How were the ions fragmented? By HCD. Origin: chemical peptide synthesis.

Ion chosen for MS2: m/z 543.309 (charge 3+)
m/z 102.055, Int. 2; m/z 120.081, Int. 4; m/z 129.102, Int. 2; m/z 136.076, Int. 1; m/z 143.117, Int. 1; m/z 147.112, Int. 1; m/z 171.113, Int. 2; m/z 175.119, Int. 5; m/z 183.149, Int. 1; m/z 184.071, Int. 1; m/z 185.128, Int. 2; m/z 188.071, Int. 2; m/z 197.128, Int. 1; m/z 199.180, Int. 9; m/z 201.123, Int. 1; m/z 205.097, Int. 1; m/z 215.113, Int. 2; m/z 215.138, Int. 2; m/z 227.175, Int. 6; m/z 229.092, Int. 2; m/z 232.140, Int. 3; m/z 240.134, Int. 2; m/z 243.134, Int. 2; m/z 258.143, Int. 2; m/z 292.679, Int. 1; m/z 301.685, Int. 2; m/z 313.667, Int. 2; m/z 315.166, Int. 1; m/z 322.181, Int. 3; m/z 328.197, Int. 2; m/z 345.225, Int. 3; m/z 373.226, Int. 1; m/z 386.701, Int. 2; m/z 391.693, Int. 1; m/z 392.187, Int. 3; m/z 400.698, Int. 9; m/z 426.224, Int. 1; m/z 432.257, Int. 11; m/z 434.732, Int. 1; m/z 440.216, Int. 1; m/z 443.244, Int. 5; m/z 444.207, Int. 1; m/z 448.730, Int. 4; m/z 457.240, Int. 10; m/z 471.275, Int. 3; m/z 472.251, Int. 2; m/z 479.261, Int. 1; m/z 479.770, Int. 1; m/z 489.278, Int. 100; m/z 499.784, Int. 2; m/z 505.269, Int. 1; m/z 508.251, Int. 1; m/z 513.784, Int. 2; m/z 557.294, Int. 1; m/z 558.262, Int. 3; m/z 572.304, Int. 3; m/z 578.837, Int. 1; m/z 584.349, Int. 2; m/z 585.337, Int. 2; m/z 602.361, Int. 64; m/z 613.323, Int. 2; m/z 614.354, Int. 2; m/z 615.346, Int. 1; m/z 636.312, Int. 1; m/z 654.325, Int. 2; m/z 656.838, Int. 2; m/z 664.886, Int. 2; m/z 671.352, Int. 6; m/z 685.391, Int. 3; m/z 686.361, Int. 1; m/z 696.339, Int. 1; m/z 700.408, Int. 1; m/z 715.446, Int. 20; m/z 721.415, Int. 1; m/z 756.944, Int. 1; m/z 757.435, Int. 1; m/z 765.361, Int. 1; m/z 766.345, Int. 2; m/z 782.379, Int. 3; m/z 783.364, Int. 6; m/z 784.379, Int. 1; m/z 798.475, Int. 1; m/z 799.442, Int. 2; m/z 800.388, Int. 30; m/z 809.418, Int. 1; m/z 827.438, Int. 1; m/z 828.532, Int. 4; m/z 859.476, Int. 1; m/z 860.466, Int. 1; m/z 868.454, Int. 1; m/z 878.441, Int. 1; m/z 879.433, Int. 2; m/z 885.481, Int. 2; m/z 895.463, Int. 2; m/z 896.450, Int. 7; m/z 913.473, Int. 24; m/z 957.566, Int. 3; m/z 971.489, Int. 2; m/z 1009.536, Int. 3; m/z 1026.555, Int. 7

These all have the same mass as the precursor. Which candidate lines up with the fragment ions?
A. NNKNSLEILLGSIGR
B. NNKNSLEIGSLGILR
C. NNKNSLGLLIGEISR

Candidate A. Matches (b and y ions) = 20 for A, 13 for B and 7 for C.

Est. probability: 99%
Interpreted peaks: y1 (175.119), y2 (232.140), y3 (345.225), y4 (432.257), y5 (489.278), y6 (602.361), y6^2 (301.685), y7 (715.446), y8 (828.532), y9 (957.566), y14^2 (757.435), b2 (229.092), b5 (558.262), b6 (671.352), b7 (800.388), b7^2 (400.698), b8 (913.473), b8^2 (457.240), b9 (1026.555), b9^2 (513.784), y2-NH3 (215.113), y3-NH3 (328.197), y5-NH3 (472.251), y6-H2O (584.349), y6-NH3 (585.337), y6-H2O^2 (292.679), b6-NH3 (654.325), b7-H2O (782.379), b7-NH3 (783.364), b7-H2O^2 (391.693), b7-NH3^2 (392.187), b8-H2O (895.463), b8-NH3 (896.450), b8-NH3^2 (448.730), b9-NH3 (1009.536), b9-NH3^2 (505.269), a8 (885.481), int. LG-CO (143.117), int. LG (171.113), int. IL-CO (199.180), int. SL (201.123), int. LE-CO (215.138), int. IL (227.175), int. LGS-H2O (240.134), int. LE (243.134), int. LGS (258.143), int. NSL (315.166), int. NSLE (444.207), Imm-E (102.055)